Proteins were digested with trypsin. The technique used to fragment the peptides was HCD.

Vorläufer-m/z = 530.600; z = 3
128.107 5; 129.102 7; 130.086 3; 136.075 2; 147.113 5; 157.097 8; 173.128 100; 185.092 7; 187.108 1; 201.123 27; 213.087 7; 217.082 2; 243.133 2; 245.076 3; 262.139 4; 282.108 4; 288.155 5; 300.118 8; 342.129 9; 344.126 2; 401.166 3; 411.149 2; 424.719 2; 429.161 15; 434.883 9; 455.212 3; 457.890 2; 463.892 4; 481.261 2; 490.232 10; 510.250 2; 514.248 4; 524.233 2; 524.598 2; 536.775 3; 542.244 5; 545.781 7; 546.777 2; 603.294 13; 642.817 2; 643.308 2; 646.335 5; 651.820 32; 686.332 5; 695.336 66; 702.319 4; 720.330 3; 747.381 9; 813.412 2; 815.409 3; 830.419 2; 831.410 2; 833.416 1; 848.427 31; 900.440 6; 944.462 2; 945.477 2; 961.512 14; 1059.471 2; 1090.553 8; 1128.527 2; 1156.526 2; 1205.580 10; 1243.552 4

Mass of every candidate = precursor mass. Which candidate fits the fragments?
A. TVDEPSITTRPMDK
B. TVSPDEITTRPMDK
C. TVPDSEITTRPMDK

Best fit: B
Series b and y, matched ions: 13 for A, 18 for B and 14 for C.

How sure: firm
Annotation: 129.102 is y_1-H2O, 130.086 is y_1-NH3, 147.113 is y_1, 157.097 is int SP-CO, 173.128 is a_2, 185.092 is int SP, 187.108 is int VS, 201.123 is b_2, 213.087 is int PD, 217.082 is int DE-CO, 243.133 is int EI, 245.076 is int DE, 262.139 is y_2, 282.108 is int SPD-H2O, 288.155 is b_3, 300.118 is int SPD, 342.129 is int PDE, 344.126 is int PMD, 424.719 is y_7++, 429.161 is int SPDE, 434.883 is y_11+++, 455.212 is int PDEI, 463.892 is y_12+++, 481.261 is y_8++, 490.232 is y_4, 524.598 is prec-H2O+++, 536.775 is y_9-H2O++, 545.781 is y_9++, 603.294 is y_10++, 642.817 is y_11-H2O++, 643.308 is y_11-NH3++, 646.335 is y_5, 651.820 is y_11++, 686.332 is y_12-H2O++, 695.336 is y_12++, 747.381 is y_6, 830.419 is y_7-H2O, 848.427 is y_7, 944.462 is b_9, 961.512 is y_8, 1090.553 is y_9, 1205.580 is y_10